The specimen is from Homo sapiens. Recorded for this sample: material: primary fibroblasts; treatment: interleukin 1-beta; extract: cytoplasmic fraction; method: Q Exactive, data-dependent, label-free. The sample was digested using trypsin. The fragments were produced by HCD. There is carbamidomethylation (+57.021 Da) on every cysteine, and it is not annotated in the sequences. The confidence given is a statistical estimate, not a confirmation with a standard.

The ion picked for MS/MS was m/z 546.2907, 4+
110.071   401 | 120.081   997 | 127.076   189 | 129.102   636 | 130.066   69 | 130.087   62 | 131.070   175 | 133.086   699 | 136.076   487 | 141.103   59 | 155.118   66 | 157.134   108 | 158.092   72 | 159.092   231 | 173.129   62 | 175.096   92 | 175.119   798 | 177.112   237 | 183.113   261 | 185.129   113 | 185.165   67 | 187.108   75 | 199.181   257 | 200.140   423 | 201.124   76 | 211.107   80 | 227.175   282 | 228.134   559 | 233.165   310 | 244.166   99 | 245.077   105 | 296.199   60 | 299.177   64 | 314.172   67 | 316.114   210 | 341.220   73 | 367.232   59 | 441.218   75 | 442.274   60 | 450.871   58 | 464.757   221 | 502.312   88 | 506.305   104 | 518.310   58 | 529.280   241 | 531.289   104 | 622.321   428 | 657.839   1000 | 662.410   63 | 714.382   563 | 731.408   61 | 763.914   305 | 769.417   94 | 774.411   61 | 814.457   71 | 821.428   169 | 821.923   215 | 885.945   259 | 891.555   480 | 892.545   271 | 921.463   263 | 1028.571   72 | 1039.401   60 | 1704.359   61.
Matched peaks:
175.119,y1 +R
506.305,y4 +FAI
662.410,y5 +R
464.757,y7^2 +HE
529.280,y8^2 +E
622.321,y9^2 +W
657.839,y10^2 +A
714.382,y11^2 +L
763.914,y12^2 +V
821.428,y13^2 +D
885.945,y14^2 +E
921.463,y15^2 +A
228.134,b2 +IN
341.220,b3 +L
158.092,y1-NH3
211.107,b2-NH3
200.140,a2
157.134,internal LA-CO
185.129,internal LA
245.077,internal ED
314.172,internal LAE
316.114,internal AED
110.071,H immonium
120.081,F immonium
159.092,W immonium
821.923,y13^2 13C
Best candidate: INLAEDVLAWEHERFAIR - 0.99
Modified residues: none | Elemental formula: C99H152N28O28 | Theoretical neutral mass: 2181.1331 Da | Mass error: +0.3 ppm | Explained intensity: 57% | Cleavages seen: 13 of 17 | Protein's organism: Homo sapiens | Neutral mass: 2181.134 Da | Residues the ladder does not order: I1-N2, H12-E13, F15-I17